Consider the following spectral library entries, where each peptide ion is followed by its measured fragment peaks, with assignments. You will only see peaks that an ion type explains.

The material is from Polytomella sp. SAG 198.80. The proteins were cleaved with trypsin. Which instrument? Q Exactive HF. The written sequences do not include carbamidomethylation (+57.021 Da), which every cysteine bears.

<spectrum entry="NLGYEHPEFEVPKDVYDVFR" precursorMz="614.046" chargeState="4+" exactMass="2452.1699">
<peaks>
<peak mz="200.138" y="9" ann="a2"/>
<peak mz="226.153" y="4" ann="int(PK)"/>
<peak mz="421.253" y="12" ann="y3"/>
<peak mz="487.191" y="7" ann="int(GYEH)"/>
<peak mz="503.211" y="10" ann="int(PEFE)"/>
<peak mz="536.279" y="8" ann="y4"/>
<peak mz="569.794" y="17" ann="y9++"/>
<peak mz="602.281" y="7" ann="int(PEFEV)"/>
<peak mz="619.328" y="3" ann="y10++"/>
<peak mz="699.339" y="27" ann="y5"/>
<peak mz="798.406" y="31" ann="y6"/>
<peak mz="870.426" y="22" ann="y14++"/>
<peak mz="913.434" y="70" ann="y7"/>
<peak mz="929.952" y="5" ann="y15-H2O++"/>
<peak mz="1041.530" y="19" ann="y8"/>
<peak mz="1138.580" y="100" ann="y9"/>
<peak mz="1237.647" y="9" ann="y10"/>
</peaks>
</spectrum>
Estimated probability: 99%

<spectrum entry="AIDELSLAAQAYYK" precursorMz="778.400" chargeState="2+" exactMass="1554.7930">
<peaks>
<peak mz="129.102" y="9" ann="y1-H2O"/>
<peak mz="136.075" y="10" ann="imm. Y"/>
<peak mz="147.112" y="8" ann="y1"/>
<peak mz="157.133" y="13" ann="a2"/>
<peak mz="185.127" y="12" ann="b2"/>
<peak mz="300.153" y="11" ann="b3"/>
<peak mz="310.175" y="10" ann="y2"/>
<peak mz="358.158" y="19" ann="int(IDE)"/>
<peak mz="429.197" y="17" ann="b4"/>
<peak mz="473.235" y="15" ann="y3"/>
<peak mz="544.273" y="18" ann="y4"/>
<peak mz="611.300" y="18" ann="b6-H2O"/>
<peak mz="743.368" y="44" ann="y6"/>
<peak mz="814.406" y="69" ann="y7"/>
<peak mz="1014.519" y="100" ann="y9"/>
</peaks>
</spectrum>
Estimated probability: 99%

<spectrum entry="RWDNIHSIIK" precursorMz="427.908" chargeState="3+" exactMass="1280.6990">
<peaks>
<peak mz="110.072" y="24" ann="imm. H"/>
<peak mz="129.103" y="51" ann="y1-H2O"/>
<peak mz="130.087" y="26" ann="y1-NH3"/>
<peak mz="147.113" y="38" ann="y1"/>
<peak mz="411.701" y="33" ann="b6++"/>
<peak mz="446.215" y="66" ann="b7-H2O++"/>
<peak mz="455.220" y="63" ann="b7++"/>
<peak mz="458.215" y="20" ann="b3"/>
<peak mz="572.260" y="100" ann="b4"/>
<peak mz="657.348" y="61" ann="a5"/>
<peak mz="685.339" y="95" ann="b5"/>
</peaks>
</spectrum>
Estimated probability: 99%